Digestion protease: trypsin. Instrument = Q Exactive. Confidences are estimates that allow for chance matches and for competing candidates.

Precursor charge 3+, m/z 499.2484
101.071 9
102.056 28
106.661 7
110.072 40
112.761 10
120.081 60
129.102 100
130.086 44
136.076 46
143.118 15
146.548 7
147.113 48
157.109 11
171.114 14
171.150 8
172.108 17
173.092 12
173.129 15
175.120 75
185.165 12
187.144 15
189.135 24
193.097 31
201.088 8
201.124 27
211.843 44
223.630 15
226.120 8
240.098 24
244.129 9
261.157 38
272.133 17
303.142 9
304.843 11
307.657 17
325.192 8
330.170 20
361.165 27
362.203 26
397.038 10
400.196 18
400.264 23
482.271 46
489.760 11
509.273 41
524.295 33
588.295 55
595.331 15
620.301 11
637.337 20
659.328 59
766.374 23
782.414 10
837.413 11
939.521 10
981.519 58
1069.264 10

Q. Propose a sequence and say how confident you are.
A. RM[Oxidation]GLNAAEQFTNK, 0.99

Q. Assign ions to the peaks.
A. {"y1": 147.113, "y2": 261.157, "y3": 362.203, "y4": 509.273, "y5": 637.337, "y6": 766.374, "y7": 837.413, "b3": 361.165, "b5": 588.295, "b6": 659.328, "b6^2": 330.170, "y1-18": 129.102, "y1-17": 130.086, "y2-17": 244.129, "y3-17^2": 173.092, "y5-17": 620.301, "b5-64": 524.295, "b6-64": 595.331, "imm Q": 101.071, "imm E": 102.056, "imm F": 120.081}